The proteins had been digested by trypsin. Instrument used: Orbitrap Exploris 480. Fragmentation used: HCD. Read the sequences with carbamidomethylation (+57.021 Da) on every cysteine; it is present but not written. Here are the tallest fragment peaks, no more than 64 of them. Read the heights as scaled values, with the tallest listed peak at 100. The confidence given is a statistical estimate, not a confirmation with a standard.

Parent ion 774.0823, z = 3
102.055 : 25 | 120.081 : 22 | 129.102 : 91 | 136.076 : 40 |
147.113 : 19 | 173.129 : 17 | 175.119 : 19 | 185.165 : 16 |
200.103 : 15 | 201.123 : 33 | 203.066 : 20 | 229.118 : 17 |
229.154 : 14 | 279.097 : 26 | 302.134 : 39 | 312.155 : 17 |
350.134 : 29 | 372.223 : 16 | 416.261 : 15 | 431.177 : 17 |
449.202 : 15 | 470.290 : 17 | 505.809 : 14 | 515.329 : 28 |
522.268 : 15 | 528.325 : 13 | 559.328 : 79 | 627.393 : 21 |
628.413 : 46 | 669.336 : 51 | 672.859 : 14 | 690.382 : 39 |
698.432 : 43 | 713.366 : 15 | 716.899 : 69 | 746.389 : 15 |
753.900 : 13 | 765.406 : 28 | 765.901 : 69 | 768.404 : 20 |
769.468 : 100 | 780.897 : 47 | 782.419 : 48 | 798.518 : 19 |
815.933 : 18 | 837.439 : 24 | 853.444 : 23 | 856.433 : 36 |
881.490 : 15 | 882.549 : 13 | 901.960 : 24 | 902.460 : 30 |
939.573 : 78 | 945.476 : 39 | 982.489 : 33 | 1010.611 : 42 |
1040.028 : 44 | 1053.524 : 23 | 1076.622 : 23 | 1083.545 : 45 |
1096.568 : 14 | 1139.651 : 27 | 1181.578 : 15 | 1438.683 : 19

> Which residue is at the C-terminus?
The residue is lysine (K).

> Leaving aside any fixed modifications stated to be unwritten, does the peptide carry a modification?
No reportable modification.

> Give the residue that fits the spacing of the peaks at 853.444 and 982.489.
The separation is 129.045, consistent with glutamate (E) at residue mass 129.043.

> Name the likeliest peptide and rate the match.
KIYDAVYEAQEAGIAAVRPGAK (almost certain)

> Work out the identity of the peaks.
y8 769.47
y1-H2O 129.10
y10 939.57
y20 2+ 1040.03
y7 698.43
y11 1010.61
imm Y 136.08
b6 690.38
y2-NH3 201.12
b8 982.49
int. YDA 350.13
y12 1139.65
imm E 102.06
b9 1053.52
b7 853.44
y6 627.39
precursor-NH3 3+ 768.40
y1 147.11
b13 1438.68
y16 2+ 815.93
y10 2+ 470.29
y4 372.22
int. YDAV 449.20
b10 1181.58
y11 2+ 505.81
y21 2+ 1096.57
y9 882.55
y5 528.33

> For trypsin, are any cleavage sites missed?
n = 1; after K1.

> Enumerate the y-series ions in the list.
y1, y4, y5, y6, y7, y8, y9, y10, y11, y12, y16, y20 and y21.

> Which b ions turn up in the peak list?
b6, b7, b8, b9, b10 and b13.